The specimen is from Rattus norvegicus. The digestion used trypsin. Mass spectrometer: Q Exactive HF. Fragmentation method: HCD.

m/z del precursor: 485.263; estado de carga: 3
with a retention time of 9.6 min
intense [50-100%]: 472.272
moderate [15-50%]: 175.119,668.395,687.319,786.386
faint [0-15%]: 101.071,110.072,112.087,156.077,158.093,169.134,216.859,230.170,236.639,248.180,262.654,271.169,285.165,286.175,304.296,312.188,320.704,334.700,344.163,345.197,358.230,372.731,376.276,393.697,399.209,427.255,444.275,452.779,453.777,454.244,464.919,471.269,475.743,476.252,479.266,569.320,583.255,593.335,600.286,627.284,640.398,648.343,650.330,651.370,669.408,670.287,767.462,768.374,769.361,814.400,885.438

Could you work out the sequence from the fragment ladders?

The neutral mass of the precursor (m/z 485.263, 3+) is 1452.767 Da.

Here is the y series, read from the C-terminus and starting from water plus a proton (19.018):
y1 175.119: +156.101 = R
y3 399.209: +224.090 = perhaps H + S (order unknown)
y5 600.286: +201.077 = perhaps N + S (order unknown)
y6 687.319: +87.033 = S
y7 786.386: +99.067 = V
Subtract the last y ion from the whole peptide (MH+): 667.39 = a stretch that the mass alone does not identify

b series (read from the N-terminus; start 1.007, a proton):
b1 358.230: +357.223 = Q with the terminal +229.16
b2 472.272: +114.042 = N
b3 569.320: +97.048 = P
b4 668.395: +99.075 = V
b5 767.462: +99.067 = V

The steps fix (tmt)-QNPVVS<201.077><224.090>R, where a mass stands for residues that they leave open.

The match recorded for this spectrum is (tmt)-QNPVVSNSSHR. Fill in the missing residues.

201.077 Da is NS, whose residues add up to 201.075.
224.090 Da is SH, whose residues add up to 224.091.
Its calculated mass is 1452.764 Da, and the precursor gives 1452.767.

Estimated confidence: 99%
Marked peaks: Q immonium (101.071); H immonium (110.072); R-17 immonium (112.087); y1-17 (158.093); y1 (175.119); tag ion (230.170); internal-VVS (286.175); y6^2 (344.163); b1 (358.230); y7^2 (393.697); y3 (399.209); a2 (444.275); b2 (472.272); b3 (569.320); y5-17 (583.255); y5 (600.286); a4 (640.398); b4-17 (651.370); b4 (668.395); y6-17 (670.287); y6 (687.319); b5 (767.462); y7-18 (768.374); y7-17 (769.361); y7 (786.386)